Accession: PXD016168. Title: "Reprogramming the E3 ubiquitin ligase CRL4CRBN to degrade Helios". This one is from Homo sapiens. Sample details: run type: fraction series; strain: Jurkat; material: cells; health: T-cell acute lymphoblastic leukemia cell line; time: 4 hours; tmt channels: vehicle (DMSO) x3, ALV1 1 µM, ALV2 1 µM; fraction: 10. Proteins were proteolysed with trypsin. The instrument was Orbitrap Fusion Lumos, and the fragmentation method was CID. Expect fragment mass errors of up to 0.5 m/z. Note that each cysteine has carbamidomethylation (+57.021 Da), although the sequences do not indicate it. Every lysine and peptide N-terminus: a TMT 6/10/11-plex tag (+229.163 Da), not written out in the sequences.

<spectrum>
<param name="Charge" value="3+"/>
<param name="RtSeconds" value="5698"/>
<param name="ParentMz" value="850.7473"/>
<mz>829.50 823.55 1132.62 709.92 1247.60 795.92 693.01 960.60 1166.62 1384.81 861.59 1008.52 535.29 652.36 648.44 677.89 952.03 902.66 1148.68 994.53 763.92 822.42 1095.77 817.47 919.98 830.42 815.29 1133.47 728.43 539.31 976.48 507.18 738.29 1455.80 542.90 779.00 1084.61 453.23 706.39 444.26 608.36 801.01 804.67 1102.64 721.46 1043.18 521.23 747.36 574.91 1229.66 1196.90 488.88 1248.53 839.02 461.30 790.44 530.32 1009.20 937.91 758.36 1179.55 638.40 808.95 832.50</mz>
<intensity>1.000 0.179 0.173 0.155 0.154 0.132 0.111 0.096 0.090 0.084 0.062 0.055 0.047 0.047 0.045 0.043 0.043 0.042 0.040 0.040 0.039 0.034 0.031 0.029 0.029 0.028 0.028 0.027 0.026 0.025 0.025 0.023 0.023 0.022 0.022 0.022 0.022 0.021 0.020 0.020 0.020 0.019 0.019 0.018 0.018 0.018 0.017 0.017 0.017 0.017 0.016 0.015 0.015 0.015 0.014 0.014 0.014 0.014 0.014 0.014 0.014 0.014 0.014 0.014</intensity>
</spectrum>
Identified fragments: y4 at 535.29, y5 at 648.44, y7 at 861.59, y8 at 960.60, y10 at 1132.62, y11 at 1247.60, y12 at 1384.81, y12²⁺ at 693.01, y13 at 1455.80, y13²⁺ at 728.43, y14²⁺ at 779.00, b5 at 822.42, b7 at 994.53, b9 at 1166.62, b10²⁺ at 652.36, b11²⁺ at 709.92, b13²⁺ at 795.92, b15²⁺ at 902.66, b16²⁺ at 952.03, b17²⁺ at 1008.52, b7-H2O at 976.48, b9-H2O at 1148.68, y10+i at 1133.47, y11+i at 1248.53
Top hit: ACM(ox)LTTATAHDGDVNVISWSR (0.99)
Molecular formula: C104[13C]4H173N30[15N]O36S2; Mass error: -0.2 ppm; Cleavages seen: 11 of 20; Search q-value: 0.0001; Taxon: Homo sapiens; Precursor neutral mass: 2549.220 Da; Order not fixed by the main ion series: A1-T5, T6-A7, G12-D13, S18-R21